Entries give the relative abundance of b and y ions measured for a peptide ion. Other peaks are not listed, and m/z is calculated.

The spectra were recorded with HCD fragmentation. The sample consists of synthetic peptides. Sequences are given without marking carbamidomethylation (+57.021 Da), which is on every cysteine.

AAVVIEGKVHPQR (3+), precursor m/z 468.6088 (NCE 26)
{143.081, 130} (b2)
{175.119, 60} (y1)
{242.150, 260} (b3)
{341.218, 90} (b4)
{400.230, 160} (y3)
{411.241, 210} (y7^2)
{475.762, 270} (y8^2)
{532.304, 999} (y9^2)
{537.289, 110} (y4)
{581.838, 939} (y10^2)
{631.372, 420} (y11^2)
{636.358, 80} (y5)
{666.891, 60} (y12^2)
{821.474, 50} (y7)
{950.517, 20} (y8)

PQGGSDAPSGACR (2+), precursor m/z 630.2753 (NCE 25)
{226.119, 599} (b2)
{542.221, 400} (b6)
{581.749, 200} (y12^2)
{613.258, 200} (b7)
{647.293, 599} (y6)
{718.330, 400} (y7)
{1034.432, 999} (y11)

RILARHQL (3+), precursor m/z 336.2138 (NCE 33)
{132.102, 270} (y1)
{270.192, 350} (b2)
{305.711, 999} (b5^2)
{374.240, 410} (b6^2)
{383.277, 150} (b3)
{397.219, 20} (y3)
{438.270, 70} (b7^2)
{454.314, 310} (b4)
{553.320, 20} (y4)
{610.415, 400} (b5)
{624.358, 80} (y5)
{737.442, 40} (y6)

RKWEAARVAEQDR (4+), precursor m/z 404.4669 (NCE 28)
{143.105, 20} (b2^2)
{175.119, 270} (y1)
{236.145, 130} (b3^2)
{285.203, 140} (b2)
{290.146, 70} (y2)
{300.172, 70} (b7^3)
{300.666, 70} (b4^2)
{333.195, 30} (b8^3)
{336.185, 30} (b5^2)
{356.874, 20} (b9^3)
{399.888, 70} (b10^3)
{418.204, 150} (y3)
{437.230, 40} (y7^2)
{442.574, 20} (b11^3)
{444.221, 20} (y11^3)
{449.754, 20} (b7^2)
{471.283, 60} (b3)
{472.749, 290} (y8^2)
{480.916, 30} (b12^3)
{508.268, 999} (y9^2)
{534.807, 80} (b9^2)
{547.247, 60} (y4)
{572.789, 519} (y10^2)
{599.328, 110} (b10^2)
{600.325, 30} (b4)
{618.284, 60} (y5)
{665.829, 70} (y11^2)
{717.353, 20} (y6)

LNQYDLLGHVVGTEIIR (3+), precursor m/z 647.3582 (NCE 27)
{175.119, 50} (y1)
{228.134, 420} (b2)
{288.203, 20} (y2)
{356.193, 190} (b3)
{394.237, 10} (y7^2)
{401.287, 60} (y3)
{512.301, 110} (y9^2)
{519.256, 60} (b4)
{527.769, 50} (b9^2)
{530.330, 30} (y4)
{540.812, 290} (y10^2)
{577.304, 30} (b10^2)
{597.354, 280} (y11^2)
{631.377, 60} (y5)
{634.283, 20} (b5)
{653.896, 280} (y12^2)
{688.399, 430} (y6)
{711.409, 709} (y13^2)
{747.367, 20} (b6)
{787.467, 450} (y7)
{792.941, 999} (y14^2)
{856.970, 839} (y15^2)
{886.536, 200} (y8)
{913.992, 460} (y16^2)
{1023.595, 50} (y9)
{1054.532, 10} (b9)
{1080.616, 150} (y10)
{1193.700, 40} (y11)

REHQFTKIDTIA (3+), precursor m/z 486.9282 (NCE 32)
{203.139, 130} (y2)
{212.109, 160} (b3^2)
{276.138, 549} (b4^2)
{286.151, 170} (b2)
{349.672, 130} (b5^2)
{400.196, 140} (b6^2)
{423.210, 999} (b3)
{464.243, 340} (b7^2)
{520.785, 360} (b8^2)
{551.268, 370} (b4)
{578.299, 480} (b9^2)
{587.317, 50} (y10^2)
{628.823, 829} (b10^2)
{685.365, 50} (b11^2)
{698.337, 230} (b5)
{761.440, 40} (y7)
{799.385, 320} (b6)
{927.480, 60} (b7)

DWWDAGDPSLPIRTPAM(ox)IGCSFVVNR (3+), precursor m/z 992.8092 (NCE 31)
{175.119, 50} (y1)
{302.114, 509} (b2)
{388.230, 20} (y3)
{487.299, 10} (y4)
{488.193, 90} (b3)
{603.220, 90} (b4)
{674.257, 70} (b5)
{683.834, 10} (y12^2)
{731.278, 40} (b6)
{812.408, 40} (y14^2)
{846.305, 30} (b7)
{881.430, 10} (y7)
{917.477, 390} (y16^2)
{938.451, 80} (y8)
{974.019, 40} (y17^2)
{1017.535, 50} (y18^2)
{1051.535, 30} (y9)
{1066.061, 999} (y19^2)
{1123.575, 80} (y20^2)
{1152.085, 130} (y21^2)
{1187.604, 110} (y22^2)
{1245.117, 140} (y23^2)

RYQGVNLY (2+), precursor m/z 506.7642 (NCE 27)
{182.081, 470} (y1)
{253.130, 20} (b4^2)
{295.165, 140} (y2)
{302.664, 90} (b5^2)
{320.172, 40} (b2)
{359.685, 80} (b6^2)
{409.208, 20} (y3)
{416.227, 170} (b7^2)
{448.230, 120} (b3)
{505.252, 180} (b4)
{604.320, 350} (b5)
{718.363, 999} (b6)
{831.447, 460} (b7)

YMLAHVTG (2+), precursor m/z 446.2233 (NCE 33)
{177.087, 500} (y2)
{295.111, 549} (b2)
{308.649, 150} (b5^2)
{358.183, 20} (b6^2)
{408.195, 120} (b3)
{413.214, 999} (y4)
{479.232, 50} (b4)
{484.251, 500} (y5)
{597.336, 889} (y6)
{616.291, 290} (b5)
{715.360, 60} (b6)
{728.376, 480} (y7)

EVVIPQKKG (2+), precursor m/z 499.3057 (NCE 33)
{204.134, 70} (y2)
{229.118, 370} (b2)
{279.174, 110} (y5^2)
{328.187, 200} (b3)
{332.229, 180} (y3)
{335.716, 30} (y6^2)
{385.250, 20} (y7^2)
{434.784, 30} (y8^2)
{460.288, 30} (y4)
{557.341, 999} (y5)
{670.425, 190} (y6)
{769.493, 140} (y7)

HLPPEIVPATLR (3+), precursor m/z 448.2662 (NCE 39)
{175.119, 310} (y1)
{223.132, 10} (b4^2)
{251.150, 150} (b2)
{279.174, 180} (y5^2)
{288.203, 50} (y2)
{348.203, 40} (b3)
{389.251, 130} (y3)
{460.288, 270} (y4)
{557.341, 999} (y5)
{574.298, 250} (b5)
{656.409, 50} (y6)
{687.382, 130} (b6)
{769.493, 10} (y7)

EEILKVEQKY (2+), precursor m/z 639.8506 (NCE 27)
{182.081, 140} (y1)
{259.092, 999} (b2)
{310.176, 440} (y2)
{372.177, 549} (b3)
{397.724, 50} (y6^2)
{438.235, 170} (y3)
{454.266, 80} (y7^2)
{485.261, 240} (b4)
{510.808, 360} (y8^2)
{567.277, 150} (y4)
{575.329, 160} (y9^2)
{613.356, 300} (b5)
{666.346, 270} (y5)
{712.424, 160} (b6)
{794.441, 420} (y6)
{841.467, 170} (b7)
{907.525, 350} (y7)
{969.525, 180} (b8)
{1020.609, 170} (y8)
{1097.620, 40} (b9)

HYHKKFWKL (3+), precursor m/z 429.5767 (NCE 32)
{132.102, 440} (y1)
{260.197, 330} (y2)
{283.645, 200} (b4^2)
{301.130, 999} (b2)
{347.693, 80} (b5^2)
{361.223, 70} (y5^2)
{438.188, 100} (b3)
{514.267, 100} (b7^2)
{575.332, 100} (y8^2)
{578.314, 120} (b8^2)
{593.345, 110} (y4)
{694.378, 70} (b5)
{721.440, 80} (y5)
{849.535, 60} (y6)

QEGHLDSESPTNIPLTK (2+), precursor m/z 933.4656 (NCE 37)
{147.113, 160} (y1)
{248.160, 639} (y2)
{315.130, 30} (b3)
{361.245, 110} (y3)
{452.189, 90} (b4)
{458.297, 999} (y4)
{565.273, 70} (b5)
{571.381, 50} (y5)
{680.300, 30} (b6)
{776.404, 30} (y14^2)
{883.525, 60} (y8)
{896.374, 50} (b8)
{970.557, 50} (y9)
{983.406, 100} (b9)
{1295.550, 40} (b12)
{1301.658, 30} (y12)